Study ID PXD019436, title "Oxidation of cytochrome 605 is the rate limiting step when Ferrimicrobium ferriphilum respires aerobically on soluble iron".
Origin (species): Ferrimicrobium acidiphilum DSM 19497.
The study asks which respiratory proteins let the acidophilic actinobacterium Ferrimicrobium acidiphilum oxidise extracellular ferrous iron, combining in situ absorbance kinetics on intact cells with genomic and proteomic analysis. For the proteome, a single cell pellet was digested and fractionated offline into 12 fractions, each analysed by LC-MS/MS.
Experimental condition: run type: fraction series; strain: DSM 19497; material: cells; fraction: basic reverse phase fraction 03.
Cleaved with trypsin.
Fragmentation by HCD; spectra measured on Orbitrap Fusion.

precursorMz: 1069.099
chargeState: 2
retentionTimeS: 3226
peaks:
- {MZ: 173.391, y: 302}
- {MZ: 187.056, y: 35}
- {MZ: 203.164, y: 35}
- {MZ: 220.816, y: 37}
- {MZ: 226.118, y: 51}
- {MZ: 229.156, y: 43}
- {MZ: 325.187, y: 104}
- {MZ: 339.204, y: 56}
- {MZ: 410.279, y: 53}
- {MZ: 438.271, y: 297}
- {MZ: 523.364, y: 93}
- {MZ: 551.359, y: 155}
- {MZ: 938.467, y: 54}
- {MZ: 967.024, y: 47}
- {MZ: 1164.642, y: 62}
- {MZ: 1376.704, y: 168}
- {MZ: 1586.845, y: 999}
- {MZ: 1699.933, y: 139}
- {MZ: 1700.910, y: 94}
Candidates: {"LPQVLPLPDLIAIQ[Deamidated]TDSFR": "more likely than not, 80%"}
Matched peaks:
1586.85  y14
438.27  b4
1376.70  y12
551.36  b5
1699.93  y15
325.19  int(PQV)
523.36  a5
1164.64  y10
339.20  b3
938.47  y8
410.28  a4
226.12  int(PQ)